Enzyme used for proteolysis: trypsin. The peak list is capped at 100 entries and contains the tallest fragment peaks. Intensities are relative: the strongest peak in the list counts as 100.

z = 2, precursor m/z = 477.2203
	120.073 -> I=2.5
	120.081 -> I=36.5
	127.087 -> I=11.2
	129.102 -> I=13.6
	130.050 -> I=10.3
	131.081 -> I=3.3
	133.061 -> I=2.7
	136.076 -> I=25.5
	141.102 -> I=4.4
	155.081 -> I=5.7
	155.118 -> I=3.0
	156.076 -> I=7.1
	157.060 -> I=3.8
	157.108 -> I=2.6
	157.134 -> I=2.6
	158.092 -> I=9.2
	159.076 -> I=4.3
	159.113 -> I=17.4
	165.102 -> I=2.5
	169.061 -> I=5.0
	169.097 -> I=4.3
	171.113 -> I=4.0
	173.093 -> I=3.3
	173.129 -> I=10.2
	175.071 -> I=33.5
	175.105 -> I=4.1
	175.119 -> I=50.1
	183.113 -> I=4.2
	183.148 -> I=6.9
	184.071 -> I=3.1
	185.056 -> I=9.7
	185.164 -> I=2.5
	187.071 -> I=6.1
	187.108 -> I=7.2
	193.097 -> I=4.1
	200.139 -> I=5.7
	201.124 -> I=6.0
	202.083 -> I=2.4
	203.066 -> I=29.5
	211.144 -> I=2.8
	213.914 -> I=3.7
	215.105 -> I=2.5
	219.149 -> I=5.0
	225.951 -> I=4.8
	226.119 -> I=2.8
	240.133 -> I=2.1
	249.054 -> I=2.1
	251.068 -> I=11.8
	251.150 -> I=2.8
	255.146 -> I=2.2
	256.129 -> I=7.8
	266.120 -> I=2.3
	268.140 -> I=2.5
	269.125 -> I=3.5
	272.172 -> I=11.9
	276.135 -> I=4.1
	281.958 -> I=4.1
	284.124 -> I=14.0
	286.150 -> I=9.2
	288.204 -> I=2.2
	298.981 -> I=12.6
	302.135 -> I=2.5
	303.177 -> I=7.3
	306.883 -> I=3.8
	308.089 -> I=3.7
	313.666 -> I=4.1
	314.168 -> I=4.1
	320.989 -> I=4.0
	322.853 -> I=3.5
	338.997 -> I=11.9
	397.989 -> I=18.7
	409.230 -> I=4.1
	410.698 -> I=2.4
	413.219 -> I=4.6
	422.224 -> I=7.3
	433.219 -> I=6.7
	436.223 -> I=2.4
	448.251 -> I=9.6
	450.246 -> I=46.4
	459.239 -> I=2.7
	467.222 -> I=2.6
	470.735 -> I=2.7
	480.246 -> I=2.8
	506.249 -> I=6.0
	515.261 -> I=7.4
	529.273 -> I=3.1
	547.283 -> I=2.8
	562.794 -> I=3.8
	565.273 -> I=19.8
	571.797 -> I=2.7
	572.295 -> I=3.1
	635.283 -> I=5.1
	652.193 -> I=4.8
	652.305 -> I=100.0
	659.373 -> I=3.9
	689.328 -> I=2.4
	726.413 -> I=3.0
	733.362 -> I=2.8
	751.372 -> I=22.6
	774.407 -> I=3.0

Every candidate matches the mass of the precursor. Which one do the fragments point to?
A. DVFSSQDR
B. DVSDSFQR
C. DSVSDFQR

It's C: DSVSDFQR. Tally of matched b and y ions: 2 for A, 6 for B and 8 for C.

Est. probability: 99%
Matched peaks:
120.081	imm. F
157.108	y1-H2O
158.092	y1-NH3
159.113	internal SV-CO
169.097	internal SV-H2O
175.071	a2
175.119	y1
185.056	b2-H2O
187.108	internal SV
203.066	b2
276.135	internal FQ
284.124	b3-H2O
286.150	y2-NH3
302.135	b3
303.177	y2
410.698	y7-H2O++
433.219	y3-NH3
450.246	y3
565.273	y4
635.283	y5-NH3
652.305	y5
733.362	y6-H2O
751.372	y6